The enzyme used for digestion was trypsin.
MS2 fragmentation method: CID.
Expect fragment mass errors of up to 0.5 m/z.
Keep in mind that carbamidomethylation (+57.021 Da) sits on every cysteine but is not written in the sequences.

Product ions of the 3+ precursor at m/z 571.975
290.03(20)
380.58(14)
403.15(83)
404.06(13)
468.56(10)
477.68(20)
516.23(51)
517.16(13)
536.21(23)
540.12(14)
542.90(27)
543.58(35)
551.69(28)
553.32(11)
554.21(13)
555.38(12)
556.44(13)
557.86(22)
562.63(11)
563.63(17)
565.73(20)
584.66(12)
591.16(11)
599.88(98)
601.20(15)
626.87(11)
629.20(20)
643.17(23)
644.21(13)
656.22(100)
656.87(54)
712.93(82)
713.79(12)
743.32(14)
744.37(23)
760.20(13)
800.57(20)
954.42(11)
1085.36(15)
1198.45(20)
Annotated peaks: [(290.03, "y2"), (380.58, "y6^2"), (403.15, "y3"), (404.06, "y3 M+1"), (477.68, "b9^2"), (516.23, "y4"), (517.16, "y4 M+1"), (536.21, "y9^2"), (543.58, "b10^2"), (599.88, "b11^2"), (601.20, "y10^2"), (629.20, "y5"), (643.17, "b6"), (644.21, "b6 M+1"), (656.22, "b12^2"), (712.93, "b13^2"), (743.32, "y6-NH3"), (760.20, "y6"), (954.42, "b9"), (1085.36, "b10"), (1198.45, "b11")]
Best candidate: LGDDLEPTLMLLLDR
Confidence: 99%
Chemical formula: C75H128N18O25S
Calculated mass: 1712.9019 Da